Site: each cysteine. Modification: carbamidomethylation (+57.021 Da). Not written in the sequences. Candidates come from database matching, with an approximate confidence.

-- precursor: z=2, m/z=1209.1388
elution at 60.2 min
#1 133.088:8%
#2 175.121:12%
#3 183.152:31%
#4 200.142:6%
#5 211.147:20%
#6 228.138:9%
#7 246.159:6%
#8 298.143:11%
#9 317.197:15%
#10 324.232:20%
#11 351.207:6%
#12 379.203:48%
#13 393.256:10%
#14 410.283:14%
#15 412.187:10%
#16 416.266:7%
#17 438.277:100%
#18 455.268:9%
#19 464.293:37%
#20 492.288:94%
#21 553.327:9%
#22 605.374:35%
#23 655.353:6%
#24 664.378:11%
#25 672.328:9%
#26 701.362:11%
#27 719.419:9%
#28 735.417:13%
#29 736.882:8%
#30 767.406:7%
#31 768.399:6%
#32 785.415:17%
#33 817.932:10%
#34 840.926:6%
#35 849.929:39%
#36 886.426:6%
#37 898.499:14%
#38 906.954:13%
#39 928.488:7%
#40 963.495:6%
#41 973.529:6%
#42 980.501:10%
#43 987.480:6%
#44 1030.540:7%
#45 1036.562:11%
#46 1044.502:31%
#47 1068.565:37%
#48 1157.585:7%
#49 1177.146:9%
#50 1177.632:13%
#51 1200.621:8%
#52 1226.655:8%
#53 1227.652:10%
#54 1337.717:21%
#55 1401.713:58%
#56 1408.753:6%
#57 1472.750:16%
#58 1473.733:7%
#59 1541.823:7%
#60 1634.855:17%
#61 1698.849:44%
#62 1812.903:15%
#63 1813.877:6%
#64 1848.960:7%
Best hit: (pyro)-QAVPLLNPEAPFIGTGM(ox)EHVAAR (confidence 99%)
PTMs: cyclisation to pyroglutamate on the N-terminus and oxidation on M17; Formula: C108H169N29O32S; Monoisotopic mass: 2416.2209 Da; Mass error: +17.4 ppm; Intensity explained: 83%; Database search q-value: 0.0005
Peaks accounted for:
y1	175.121
int PL-CO	183.152
int LN-CO	200.142
int PL	211.147
int LN	228.138
y2	246.159
int PEA	298.143
y3	317.197
int PLL	324.232
a4	351.207
b4	379.203
int NPEA	412.187
y4	416.266
int PLLN	438.277
a5	464.293
b5	492.288
y5	553.327
b6	605.374
int PEAPFI	655.353
int PLLNPE	664.378
y13++	701.362
b7	719.419
y14++	736.882
y16-CH4SO++	817.932
y16-H2O++	840.926
y16++	849.929
y8	886.426
y17++	906.954
b9-NH3	928.488
y18++	963.495
y10-CH4SO	980.501
y9	987.480
y20-CH4SO++	1036.562
y10	1044.502
y20++	1068.565
y11	1157.585
parent-NH3++	1200.621
y13-CH4SO	1337.717
y13	1401.713
y14-CH4SO	1408.753
y14	1472.750
y16-CH4SO	1634.855
y16	1698.849
y17	1812.903

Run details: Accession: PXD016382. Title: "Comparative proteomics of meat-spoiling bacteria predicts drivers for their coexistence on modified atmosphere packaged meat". The sample: material: bacterial cells; medium: meat simulation medium; time: exponential growth phase. Proteins were proteolysed with trypsin. Spectra from Q Exactive HF-X, fragmentation method HCD.